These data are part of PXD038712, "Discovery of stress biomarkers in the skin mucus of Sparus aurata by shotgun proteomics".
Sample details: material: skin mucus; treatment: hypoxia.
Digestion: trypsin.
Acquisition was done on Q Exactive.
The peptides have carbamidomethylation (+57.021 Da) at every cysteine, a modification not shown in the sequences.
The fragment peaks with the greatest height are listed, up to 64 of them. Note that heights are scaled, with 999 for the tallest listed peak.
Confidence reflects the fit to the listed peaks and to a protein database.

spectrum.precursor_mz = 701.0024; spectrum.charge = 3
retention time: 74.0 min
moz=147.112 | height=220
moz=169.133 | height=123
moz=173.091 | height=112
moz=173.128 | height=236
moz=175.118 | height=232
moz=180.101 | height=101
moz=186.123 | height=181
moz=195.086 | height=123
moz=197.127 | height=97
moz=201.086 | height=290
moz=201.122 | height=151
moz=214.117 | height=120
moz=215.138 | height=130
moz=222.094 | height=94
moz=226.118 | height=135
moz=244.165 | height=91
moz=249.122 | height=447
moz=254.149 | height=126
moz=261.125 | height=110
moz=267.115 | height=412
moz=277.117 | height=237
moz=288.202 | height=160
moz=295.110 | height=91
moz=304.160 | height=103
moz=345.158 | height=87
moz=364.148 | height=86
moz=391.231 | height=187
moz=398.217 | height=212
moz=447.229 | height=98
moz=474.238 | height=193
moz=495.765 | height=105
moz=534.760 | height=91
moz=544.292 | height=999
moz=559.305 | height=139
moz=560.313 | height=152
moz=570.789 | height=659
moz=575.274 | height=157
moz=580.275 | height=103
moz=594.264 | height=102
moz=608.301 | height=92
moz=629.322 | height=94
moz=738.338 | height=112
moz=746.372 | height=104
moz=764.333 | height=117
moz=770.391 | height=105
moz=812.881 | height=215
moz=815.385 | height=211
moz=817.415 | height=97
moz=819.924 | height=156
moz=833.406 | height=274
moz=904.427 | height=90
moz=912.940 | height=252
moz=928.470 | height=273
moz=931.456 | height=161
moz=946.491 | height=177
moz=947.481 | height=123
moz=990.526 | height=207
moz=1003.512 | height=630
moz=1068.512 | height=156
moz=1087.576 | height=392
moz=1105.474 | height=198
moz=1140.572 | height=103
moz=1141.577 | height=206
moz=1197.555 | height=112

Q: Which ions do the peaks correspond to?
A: y1 175.118, y4 447.229, y5 560.313, y7 817.415, y8 931.456, y9 1068.512, y9++ 534.760, y10 1197.555, y14++ 812.881, y16++ 912.940, b2 277.117, b3 364.148, a2 249.122

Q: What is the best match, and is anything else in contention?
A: FESLNAELEHNQELANSR [99%]

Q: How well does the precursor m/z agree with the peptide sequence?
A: Error in ppm: -0.9 (calculated m/z 701.0030).

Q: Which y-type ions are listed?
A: y1, y4, y5, y7, y8, y9, y10, y14 and y16.

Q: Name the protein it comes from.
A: E3 ubiquitin protein ligase (RNF40, A0A671W5H6), residues 421 to 438.